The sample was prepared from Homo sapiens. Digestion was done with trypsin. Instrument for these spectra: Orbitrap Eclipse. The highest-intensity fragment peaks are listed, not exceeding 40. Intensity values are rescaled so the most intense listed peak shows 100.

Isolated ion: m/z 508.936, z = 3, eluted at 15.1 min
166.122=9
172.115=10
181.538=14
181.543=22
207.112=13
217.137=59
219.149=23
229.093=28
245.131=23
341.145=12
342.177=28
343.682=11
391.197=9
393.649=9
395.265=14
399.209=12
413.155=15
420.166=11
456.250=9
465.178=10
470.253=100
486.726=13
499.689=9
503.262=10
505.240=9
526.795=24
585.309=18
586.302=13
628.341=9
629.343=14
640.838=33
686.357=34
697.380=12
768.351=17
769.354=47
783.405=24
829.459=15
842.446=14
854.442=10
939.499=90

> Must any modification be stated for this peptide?
The answer is no.

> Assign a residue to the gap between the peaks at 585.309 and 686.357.
The step is 101.048; threonine (T) has residue mass 101.048 and matches it.

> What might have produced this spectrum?
MLNNLPGVTSVHSR
P(correct): 99%

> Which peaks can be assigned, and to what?
399.209 y3 | 585.309 y5 | 686.357 y6 | 343.682 y6++ | 842.446 y8 | 939.499 y9 | 470.253 y9++ | 526.795 y10++ | 640.838 y12++ | 697.380 y13++ | 245.131 b2 | 586.302 b5 | 217.137 a2 | 503.262 parent-NH3+++ | 229.093 internal NN | 342.177 internal LNN

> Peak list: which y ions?
y3, y5, y6, y8, y9, y10, y12 and y13.

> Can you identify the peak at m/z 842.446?
m/z 842.446 corresponds to y8, i.e. the last 8 residues (GVTSVHSR), charge 1+.

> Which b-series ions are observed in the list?
b2 and b5.